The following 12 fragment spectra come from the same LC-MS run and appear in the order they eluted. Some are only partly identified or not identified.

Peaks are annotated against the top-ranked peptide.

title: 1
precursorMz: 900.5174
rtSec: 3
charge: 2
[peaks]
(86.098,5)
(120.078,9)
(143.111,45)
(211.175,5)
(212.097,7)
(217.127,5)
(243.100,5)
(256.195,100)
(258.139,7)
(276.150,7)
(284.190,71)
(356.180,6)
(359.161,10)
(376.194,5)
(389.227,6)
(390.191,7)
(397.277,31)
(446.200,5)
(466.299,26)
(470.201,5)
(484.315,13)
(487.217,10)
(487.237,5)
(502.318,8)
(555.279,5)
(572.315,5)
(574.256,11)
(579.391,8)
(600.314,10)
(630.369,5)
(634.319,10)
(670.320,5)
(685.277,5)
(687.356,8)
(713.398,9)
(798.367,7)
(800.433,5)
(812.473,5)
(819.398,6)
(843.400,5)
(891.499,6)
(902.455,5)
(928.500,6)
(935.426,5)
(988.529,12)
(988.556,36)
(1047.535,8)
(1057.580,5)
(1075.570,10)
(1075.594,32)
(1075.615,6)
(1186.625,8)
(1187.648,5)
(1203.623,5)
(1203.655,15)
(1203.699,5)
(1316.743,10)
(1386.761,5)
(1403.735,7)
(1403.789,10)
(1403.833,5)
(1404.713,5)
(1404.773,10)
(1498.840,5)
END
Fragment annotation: y2 +EK 276.150 | y3 +I 389.227 | y4 +L 502.318 | y5 +Q 630.369 | y7 +FN 891.499 | y8 +P 988.556 | y9 +S 1075.570 | y10 +Q 1203.623 | y11 +L 1316.743 | y12 +S 1403.735 | b2 +[+57.0215]-IL 284.190 | b3 +L 397.277 | b4 +S 484.315 | b7 +LQS 812.473 | y2-H2O 258.139 | y9-H2O 1057.580 | y10-NH3 1186.625 | y12-NH3 1386.761 | y13-H2O 1498.840 | b4-H2O 466.299 | b5-H2O 579.391 | a1 143.111 | a2 256.195 | int(PFN) 359.161 | int(SPFN) 446.200 | int(PFNQ) 487.217 | int(PFNQL) 600.314 | int(PFNQLI) 713.398 | imm. L/I 86.098 | imm. F 120.078 | y10-NH3 M+1 1187.648
Matches: {"[+57.0215]-ILLSLQSPFNQLIEK": "leaning, 70%"}

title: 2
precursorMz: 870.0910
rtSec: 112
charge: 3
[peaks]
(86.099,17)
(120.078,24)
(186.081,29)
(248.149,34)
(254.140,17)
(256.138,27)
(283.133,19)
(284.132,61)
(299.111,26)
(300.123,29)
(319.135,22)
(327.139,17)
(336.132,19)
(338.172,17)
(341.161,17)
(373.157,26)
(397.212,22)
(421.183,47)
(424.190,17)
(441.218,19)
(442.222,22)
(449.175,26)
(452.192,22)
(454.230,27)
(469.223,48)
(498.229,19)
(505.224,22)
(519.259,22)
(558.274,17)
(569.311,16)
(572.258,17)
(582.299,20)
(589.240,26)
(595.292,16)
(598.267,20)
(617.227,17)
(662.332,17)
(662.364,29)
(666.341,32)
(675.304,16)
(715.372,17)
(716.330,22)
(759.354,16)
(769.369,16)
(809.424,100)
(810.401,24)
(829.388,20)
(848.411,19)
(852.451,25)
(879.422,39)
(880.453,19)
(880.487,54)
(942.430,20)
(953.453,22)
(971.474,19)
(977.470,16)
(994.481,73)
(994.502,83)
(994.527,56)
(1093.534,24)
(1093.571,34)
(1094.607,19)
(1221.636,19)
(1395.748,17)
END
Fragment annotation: y6 662.364 | y7 +F 809.424 | y8 +A 880.453 | y9 +N 994.502 | y10 +V 1093.571 | y11 +Q 1221.636 | b2 +AN 186.081 | b3 +P 283.133 | b4 +W 469.223 | b5 +L 582.299 | b9 971.474 | y9-NH3 977.470 | y16-H2O++ 810.401 | b4-NH3 452.192 | b9-H2O 953.453 | int(GNF) 319.135 | int(AFN[-17.0265]G) 373.157 | imm. L/I 86.099
Matches: {"ANPWLGNFAAGNSSQVNAFN[-17.0265]GFITK": "doubtful, 35%"}

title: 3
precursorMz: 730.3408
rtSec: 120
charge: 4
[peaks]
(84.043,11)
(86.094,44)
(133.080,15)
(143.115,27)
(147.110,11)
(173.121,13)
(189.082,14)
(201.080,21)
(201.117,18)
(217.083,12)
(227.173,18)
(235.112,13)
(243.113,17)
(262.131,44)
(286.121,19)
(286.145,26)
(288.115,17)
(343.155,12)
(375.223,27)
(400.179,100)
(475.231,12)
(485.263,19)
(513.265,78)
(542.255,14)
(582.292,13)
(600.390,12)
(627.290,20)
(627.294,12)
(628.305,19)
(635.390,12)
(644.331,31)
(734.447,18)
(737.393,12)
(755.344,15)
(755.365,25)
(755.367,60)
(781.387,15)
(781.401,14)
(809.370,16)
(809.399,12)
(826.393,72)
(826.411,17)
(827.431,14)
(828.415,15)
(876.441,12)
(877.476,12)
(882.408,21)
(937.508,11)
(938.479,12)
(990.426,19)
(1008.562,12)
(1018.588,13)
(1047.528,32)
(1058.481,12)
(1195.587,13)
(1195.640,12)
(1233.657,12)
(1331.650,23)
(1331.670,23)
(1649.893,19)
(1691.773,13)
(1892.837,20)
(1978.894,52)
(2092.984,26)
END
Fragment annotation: y1 +K 147.110 | y2 +D 262.131 | y3 +I 375.223 | y18 2092.984 | b2 +[+57.0215]-ID 286.145 | b3 +N 400.179 | b4 +L 513.265 | b5 +N 627.294 | b6 +Q 755.367 | b7 +A 826.411 | y10-NH3++ 582.292 | b7-NH3 809.370 | b11-NH3 1195.587 | a1 143.115 | int(SEA) 288.115 | int(DNL) 343.155 | imm. E-H2O 84.043 | imm. L/I 86.094
Matches: {"[+57.0215]-IDNLNQAVSEAKTC[+57.0215]HFGNLDQMIDK": "tentative, 40%"}

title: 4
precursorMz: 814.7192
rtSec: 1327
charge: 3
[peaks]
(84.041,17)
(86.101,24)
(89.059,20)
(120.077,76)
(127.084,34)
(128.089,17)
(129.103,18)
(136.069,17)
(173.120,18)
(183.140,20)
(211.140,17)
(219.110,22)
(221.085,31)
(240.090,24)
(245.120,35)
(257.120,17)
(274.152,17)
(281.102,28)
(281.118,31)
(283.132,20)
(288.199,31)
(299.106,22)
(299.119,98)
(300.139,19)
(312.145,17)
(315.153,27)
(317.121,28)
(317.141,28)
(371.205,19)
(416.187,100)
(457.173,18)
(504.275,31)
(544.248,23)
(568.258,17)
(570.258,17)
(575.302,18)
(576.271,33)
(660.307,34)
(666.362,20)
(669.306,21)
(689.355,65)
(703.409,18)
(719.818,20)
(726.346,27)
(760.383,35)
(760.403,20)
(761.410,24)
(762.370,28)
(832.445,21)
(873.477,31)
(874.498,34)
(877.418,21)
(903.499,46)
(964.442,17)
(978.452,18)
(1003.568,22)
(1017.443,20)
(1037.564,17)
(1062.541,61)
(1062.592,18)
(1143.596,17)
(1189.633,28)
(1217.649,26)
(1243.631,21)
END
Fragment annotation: y5 504.275 | y6 +A 575.302 | y7 +N 689.355 | y8 +A 760.403 | y9 +L 873.477 | y12 +QGM 1189.633 | b8 978.452 | b13++ 719.818 | b16++ +MLA 877.418 | y1-H2O 129.103 | y13-NH3 1243.631 | b9-H2O 1017.443
Matches: {"NFNPFKDN[+0.9840]GFAQGMLANASAQAK": "tentative, 50%", "N[+0.9840]FNPFKDNGFAQGMLANASAQAK": "doubtful, 20%", "NFN[+0.9840]PFKDNGFAQGMLANASAQAK": "doubtful, 10%"}
Same sequence; the site is what is uncertain.

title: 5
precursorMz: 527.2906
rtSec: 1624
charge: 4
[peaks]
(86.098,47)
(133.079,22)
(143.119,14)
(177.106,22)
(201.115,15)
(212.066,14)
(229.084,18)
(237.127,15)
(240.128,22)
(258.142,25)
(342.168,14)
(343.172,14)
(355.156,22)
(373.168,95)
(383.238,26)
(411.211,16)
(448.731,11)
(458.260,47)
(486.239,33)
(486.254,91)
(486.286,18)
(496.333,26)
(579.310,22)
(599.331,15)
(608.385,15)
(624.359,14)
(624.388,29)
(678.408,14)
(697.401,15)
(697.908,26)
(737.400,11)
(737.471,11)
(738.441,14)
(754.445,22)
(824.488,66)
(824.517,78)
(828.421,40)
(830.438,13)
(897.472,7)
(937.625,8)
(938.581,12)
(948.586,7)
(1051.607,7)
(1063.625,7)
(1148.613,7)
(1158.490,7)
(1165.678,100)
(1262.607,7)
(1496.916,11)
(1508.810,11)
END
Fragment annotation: y3 +HVK 383.238 | y4 +L 496.333 | y5 +Q 624.388 | y6 +L 737.471 | y7 +S 824.488 | y9 +NI 1051.607 | y10 +N 1165.678 | y12++ +DI 697.401 | y13++ +N 754.445 | b2 +[+57.0215]-IS 258.142 | b3 +D 373.168 | b4 +I 486.254 | b5 +L 599.331 | b7 +ND 828.421 | y10-NH3 1148.613 | b2-H2O 240.128 | b3-H2O 355.156 | a1 143.119 | a4 458.260 | imm. L/I 86.098
Matches: {"[+57.0215]-ISDILNDINNISLQLHVK": "leaning, 70%"}

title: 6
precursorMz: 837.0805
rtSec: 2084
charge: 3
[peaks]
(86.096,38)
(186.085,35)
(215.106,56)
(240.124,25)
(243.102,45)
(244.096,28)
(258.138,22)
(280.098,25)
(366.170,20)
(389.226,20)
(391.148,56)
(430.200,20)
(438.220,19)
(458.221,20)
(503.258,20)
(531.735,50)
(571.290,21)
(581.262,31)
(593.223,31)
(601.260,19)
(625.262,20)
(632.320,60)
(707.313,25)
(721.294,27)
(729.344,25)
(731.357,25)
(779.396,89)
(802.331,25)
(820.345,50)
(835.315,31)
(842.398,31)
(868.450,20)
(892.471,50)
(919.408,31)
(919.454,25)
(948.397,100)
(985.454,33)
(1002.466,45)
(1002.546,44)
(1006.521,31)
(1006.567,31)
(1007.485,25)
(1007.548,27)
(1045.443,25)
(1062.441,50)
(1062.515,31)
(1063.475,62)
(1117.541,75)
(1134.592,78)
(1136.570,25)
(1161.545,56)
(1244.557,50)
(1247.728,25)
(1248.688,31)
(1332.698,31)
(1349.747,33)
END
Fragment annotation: y3 +IEK 389.226 | y5 +NE 632.320 | y6 +F 779.396 | y7 +I 892.471 | y8 +N 1006.521 | y9 +Q 1134.592 | b2 +NA 186.085 | b7 835.315 | b8 +L 948.397 | b9 +N 1062.441 | b9++ 531.735 | b10 +V 1161.545 | b10++ 581.262 | b19++ 1117.541 | y2-H2O 258.138 | y7-NH3++ 438.220 | b9-NH3 1045.443 | b11-H2O 1244.557 | int(QN) 243.102 | int(QNIF) 503.258 | imm. L/I 86.096
Matches: {"NAPH[+57.0215]NEDLNVTLQNIFNEIEK": "tentative, 40%", "NAPHNE[+57.0215]DLNVTLQNIFNEIEK": "doubtful, 10%", "NAPHNED[+57.0215]LNVTLQNIFNEIEK": "doubtful, 10%"}
Same sequence; the site is what is uncertain.

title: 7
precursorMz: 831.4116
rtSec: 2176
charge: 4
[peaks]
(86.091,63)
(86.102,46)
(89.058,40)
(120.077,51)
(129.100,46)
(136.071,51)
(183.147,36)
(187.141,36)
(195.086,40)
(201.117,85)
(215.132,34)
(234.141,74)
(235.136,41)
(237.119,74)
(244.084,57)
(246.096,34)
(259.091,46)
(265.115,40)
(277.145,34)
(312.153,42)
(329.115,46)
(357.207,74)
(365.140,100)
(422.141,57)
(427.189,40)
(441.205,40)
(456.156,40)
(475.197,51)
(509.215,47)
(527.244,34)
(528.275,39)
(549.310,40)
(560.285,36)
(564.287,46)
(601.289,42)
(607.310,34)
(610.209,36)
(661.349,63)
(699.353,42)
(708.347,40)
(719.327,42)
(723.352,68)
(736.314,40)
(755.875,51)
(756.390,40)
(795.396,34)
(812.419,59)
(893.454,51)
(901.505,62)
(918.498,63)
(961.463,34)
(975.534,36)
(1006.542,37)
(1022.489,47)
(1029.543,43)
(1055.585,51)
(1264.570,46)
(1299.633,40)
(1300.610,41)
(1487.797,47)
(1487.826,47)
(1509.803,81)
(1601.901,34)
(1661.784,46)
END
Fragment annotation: y5 560.285 | y6 +T 661.349 | y9 +GSI 918.498 | y10 +H 1055.585 | y10++ 528.275 | y12 +N[+0.9840]E 1299.633 | y14 +PI 1509.803 | y16++ +YL 893.454 | y22+++ 795.396 | y24++ +ES 1300.610 | y27++ +NFL 1487.797 | b5 610.209 | y1-H2O 129.100 | y3-NH3 357.207
Matches: {"STC[+57.0215]NFLESLGVEVTYLPIN[+0.9840]EHGSITADQVK": "leaning, 75%", "STC[+57.0215]NFLESLGVEVTYLPINEHGSITADQVK as its M+1 isotope": "doubtful, 10%"}
A deamidated peptide is hard to tell from a heavier isotope of the unmodified one.

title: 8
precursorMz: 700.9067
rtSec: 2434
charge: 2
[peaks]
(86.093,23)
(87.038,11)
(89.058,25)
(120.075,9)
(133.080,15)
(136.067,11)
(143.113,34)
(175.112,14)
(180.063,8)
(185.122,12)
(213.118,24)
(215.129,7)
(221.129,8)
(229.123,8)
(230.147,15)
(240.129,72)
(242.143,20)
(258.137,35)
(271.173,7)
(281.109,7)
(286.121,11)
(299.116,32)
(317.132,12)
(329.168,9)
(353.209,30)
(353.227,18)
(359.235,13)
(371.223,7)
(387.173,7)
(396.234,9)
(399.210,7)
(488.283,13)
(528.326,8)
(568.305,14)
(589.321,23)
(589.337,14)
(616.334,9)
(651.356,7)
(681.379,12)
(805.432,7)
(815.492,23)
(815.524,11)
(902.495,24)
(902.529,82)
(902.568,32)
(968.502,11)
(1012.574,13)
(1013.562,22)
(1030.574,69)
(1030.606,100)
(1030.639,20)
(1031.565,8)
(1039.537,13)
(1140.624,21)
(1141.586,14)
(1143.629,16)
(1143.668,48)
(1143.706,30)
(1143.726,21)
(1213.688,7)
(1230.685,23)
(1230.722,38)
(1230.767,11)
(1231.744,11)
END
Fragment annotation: y1 +R 175.112 | y3 +AL 359.235 | y4 +E 488.283 | y5 +T 589.337 | y7 +IL 815.492 | y8 +S 902.529 | y9 +Q 1030.574 | y10 +I 1143.668 | y11 +S 1230.722 | b2 +[+57.0215]-LS 258.137 | b3 +I 371.223 | y2-NH3 271.173 | y9-H2O 1012.574 | y9-NH3 1013.562 | y11-NH3 1213.688 | b2-H2O 240.129 | b3-H2O 353.227 | b5-H2O 568.305 | b6-H2O 681.379 | a1 143.113 | a2 230.147 | y9 M+1 1031.565 | y11 M+1 1231.744
Matches: {"[+57.0215]-LSIQSILTEALR": "fairly confident, 85%"}

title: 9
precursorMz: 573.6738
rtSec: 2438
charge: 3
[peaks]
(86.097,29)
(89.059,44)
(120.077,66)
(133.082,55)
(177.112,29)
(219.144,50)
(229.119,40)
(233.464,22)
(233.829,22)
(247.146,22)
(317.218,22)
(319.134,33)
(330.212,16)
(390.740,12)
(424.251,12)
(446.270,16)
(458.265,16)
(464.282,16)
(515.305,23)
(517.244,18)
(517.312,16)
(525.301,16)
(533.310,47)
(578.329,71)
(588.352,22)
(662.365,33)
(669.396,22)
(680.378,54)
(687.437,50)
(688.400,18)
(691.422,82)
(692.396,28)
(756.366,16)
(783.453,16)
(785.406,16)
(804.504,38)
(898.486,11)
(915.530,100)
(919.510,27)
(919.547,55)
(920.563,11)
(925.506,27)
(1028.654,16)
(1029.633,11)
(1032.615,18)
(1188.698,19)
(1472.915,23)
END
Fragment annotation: y3 +GLK 317.218 | y4 +F 464.282 | y5 +N 578.329 | y6 +L 691.422 | y7 +L 804.504 | y8 +D 919.510 | y9 +L 1032.615 | y11 +GV 1188.698 | y13 +VK[+57.0215] 1472.915 | b2 +FV 247.146 | b5 +VK[+57.0215]G 588.352 | b6 +V 687.437 | b8 +LD 915.530 | b8++ 458.265 | b9 +L 1028.654 | y4-H2O 446.270 | b6-H2O 669.396 | b7-NH3 783.453 | b8-NH3 898.486 | a1 120.077 | a2 219.144 | int(LD) 229.119 | imm. L/I 86.097
Matches: {"FVVK[+57.0215]GVLDLLNFGLK": "leaning, 65%", "[+57.0215]-FVVKGVLDLLNFGLK": "doubtful, 5%"}
Same sequence; the site is what is uncertain.

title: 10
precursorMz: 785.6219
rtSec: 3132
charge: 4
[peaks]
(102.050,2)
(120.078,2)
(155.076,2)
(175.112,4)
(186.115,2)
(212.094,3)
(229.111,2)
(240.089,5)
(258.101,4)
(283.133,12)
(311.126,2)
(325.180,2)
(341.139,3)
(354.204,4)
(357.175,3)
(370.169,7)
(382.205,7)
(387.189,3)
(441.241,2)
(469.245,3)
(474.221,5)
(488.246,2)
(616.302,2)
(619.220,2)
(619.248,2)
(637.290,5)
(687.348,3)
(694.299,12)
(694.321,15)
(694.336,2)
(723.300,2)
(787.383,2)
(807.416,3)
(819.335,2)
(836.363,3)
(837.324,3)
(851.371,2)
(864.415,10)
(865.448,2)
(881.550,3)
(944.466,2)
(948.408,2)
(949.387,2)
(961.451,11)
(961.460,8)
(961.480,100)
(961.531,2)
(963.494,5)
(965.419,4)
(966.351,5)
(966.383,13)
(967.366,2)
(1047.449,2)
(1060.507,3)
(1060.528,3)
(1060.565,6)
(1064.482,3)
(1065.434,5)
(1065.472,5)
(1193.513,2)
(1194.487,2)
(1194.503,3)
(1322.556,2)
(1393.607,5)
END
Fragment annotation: y1 +R 175.112 | y3 +PD 387.189 | y4 +S 474.221 | y5 +Y 637.290 | y6 +G 694.321 | y7 +I 807.416 | y8 +G 864.415 | y9 +P 961.480 | y10 +V 1060.528 | b2 +NP 212.094 | b3 +E 341.139 | b5 +N[+0.9840]Y 619.248 | b7 +FA 837.324 | b8 +E 966.383 | b9 +V 1065.434 | b10 +E 1194.487 | b11 +Q 1322.556 | b12 +A 1393.607 | y3-NH3 370.169 | y4-NH3++ 229.111 | y9-NH3 944.466 | y17-NH3++ 865.448 | b7-H2O 819.335 | b8-H2O 948.408 | b8-NH3 949.387 | b9-H2O 1047.449 | int(PGIG) 325.180 | int(VEQ) 357.175 | int(PANV) 382.205 | int(PGIGY) 488.246 | int(PEN[+0.9840]YFA) 723.300 | imm. F 120.078
Matches: {"NPEN[+0.9840]YFAEVEQAAFSPANVVPGIGYSPDR": "leaning, 70%", "N[+0.9840]PENYFAEVEQAAFSPANVVPGIGYSPDR": "doubtful, 25%"}
Same sequence; the site is what is uncertain.

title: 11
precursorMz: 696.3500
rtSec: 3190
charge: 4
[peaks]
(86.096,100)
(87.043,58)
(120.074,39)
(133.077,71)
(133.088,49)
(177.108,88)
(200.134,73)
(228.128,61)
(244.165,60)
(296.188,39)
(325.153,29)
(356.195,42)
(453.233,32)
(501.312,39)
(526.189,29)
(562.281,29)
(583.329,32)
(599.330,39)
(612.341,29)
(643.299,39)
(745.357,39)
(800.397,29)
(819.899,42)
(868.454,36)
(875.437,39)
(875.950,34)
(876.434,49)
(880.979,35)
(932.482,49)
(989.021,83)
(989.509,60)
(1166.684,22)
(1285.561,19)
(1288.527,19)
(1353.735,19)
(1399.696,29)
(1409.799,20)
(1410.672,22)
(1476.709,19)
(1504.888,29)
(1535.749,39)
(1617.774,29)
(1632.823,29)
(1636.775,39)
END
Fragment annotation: y4 501.312 | y6 +ED 745.357 | y7 +M 876.434 | y10 +TH[+57.0215]N 1285.561 | y10++ 643.299 | y12 +HL 1535.749 | y13 +T 1636.775 | y14++ +L 875.437 | y16++ +NI 989.021 | y5-NH3 599.330 | imm. L/I 86.096 | y14++ M+1 875.950 | y16++ M+1 989.509
Matches: {"GSSSFLNLNILTHLTH[+57.0215]NMEDVLNR": "doubtful, 30%", "GSSSFLNLNILTHLTHNM[+57.0215]EDVLNR": "doubtful, 5%"}
Same sequence; the site is what is uncertain.

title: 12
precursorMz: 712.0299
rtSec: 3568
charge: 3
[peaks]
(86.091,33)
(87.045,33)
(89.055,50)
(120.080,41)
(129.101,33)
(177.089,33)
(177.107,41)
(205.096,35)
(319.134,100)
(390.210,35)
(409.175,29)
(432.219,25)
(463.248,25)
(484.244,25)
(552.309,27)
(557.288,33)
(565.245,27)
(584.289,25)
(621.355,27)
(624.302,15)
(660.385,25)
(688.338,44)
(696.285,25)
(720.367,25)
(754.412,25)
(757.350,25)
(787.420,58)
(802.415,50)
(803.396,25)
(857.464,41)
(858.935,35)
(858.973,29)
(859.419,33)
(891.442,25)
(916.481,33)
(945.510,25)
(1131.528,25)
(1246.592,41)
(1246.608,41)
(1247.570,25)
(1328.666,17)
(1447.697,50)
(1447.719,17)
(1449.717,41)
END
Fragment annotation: y5 688.338 | y6 +V 787.420 | y7 +Q[+0.9840] 916.481 | y10 +DSE 1247.570 | y10++ 624.302 | y12 +SI 1447.697 | y14++ +GV 802.415 | y15++ +I 858.935 | b2 +GF 205.096 | b3 +N 319.134 | y1-H2O 129.101 | a2 177.107 | imm. F 120.080
Matches: {"GFNVIGVSIDSEQ[+0.9840]VHFAWK": "fairly confident, 90%"}

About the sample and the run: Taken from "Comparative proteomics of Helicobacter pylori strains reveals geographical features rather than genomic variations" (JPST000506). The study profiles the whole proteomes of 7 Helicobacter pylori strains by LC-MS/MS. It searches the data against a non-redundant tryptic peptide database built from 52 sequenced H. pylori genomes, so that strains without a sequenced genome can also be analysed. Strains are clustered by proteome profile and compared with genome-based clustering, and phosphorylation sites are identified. Bacterial cell lysates digested with trypsin, with phosphopeptide analysis; LC-MS/MS on Q Exactive and TripleTOF 5600 instruments. Recorded for this sample: organism: Helicobacter pylori. Cleavage enzyme: trypsin.